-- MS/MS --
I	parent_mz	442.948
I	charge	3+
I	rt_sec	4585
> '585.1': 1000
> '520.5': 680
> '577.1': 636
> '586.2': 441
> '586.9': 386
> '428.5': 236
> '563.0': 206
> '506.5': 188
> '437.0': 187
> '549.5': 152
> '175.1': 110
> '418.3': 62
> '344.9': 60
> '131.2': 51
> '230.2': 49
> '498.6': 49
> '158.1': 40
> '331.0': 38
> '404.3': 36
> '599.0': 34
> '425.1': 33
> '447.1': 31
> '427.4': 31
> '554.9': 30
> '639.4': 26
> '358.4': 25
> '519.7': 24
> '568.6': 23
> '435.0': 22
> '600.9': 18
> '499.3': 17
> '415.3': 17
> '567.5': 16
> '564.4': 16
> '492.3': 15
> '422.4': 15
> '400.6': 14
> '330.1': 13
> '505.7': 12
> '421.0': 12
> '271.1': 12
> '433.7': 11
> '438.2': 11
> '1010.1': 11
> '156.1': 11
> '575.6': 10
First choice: [TMT6plex]-TK[TMT6plex]FGFLR
Confidence: 99%
Modified residues: a TMT 6/10/11-plex tag on the N-terminus and a TMT 6/10/11-plex tag on K2
Calculated mass: 1325.8225 Da
Bonds covered: 5 of 6
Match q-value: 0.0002
From protein: Dolichyl-diphosphooligosaccharide--protein glycosyltransferase subunit STT3A (STT3A, P46977)
Position in protein: 2-8
Organism: Homo sapiens
Measured neutral mass: 1325.822 Da
Marked peaks:
ion	m/z
y1 +R	175.1
y4 +GFL	492.3
y5 +F	639.4
b2^2 +[TMT6plex]-TK[TMT6plex]	344.9
b4^2 +FG	447.1
b5^2 +F	520.5
b6^2 +L	577.1
y1-17	158.1
prec-18^3	437.0

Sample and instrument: The biological source of the sample is Homo sapiens. The sample: run type: fraction series; material: hiPSC-derived pancreatic endocrine cells and adult pancreatic islets (mixed in TMT pool); extract: basic pH reversed-phase peptide fraction. The digest was prepared with trypsin. The spectra come from Orbitrap Fusion, and fragmentation was by CID. The fragment scans are low resolution (about ±0.5 m/z).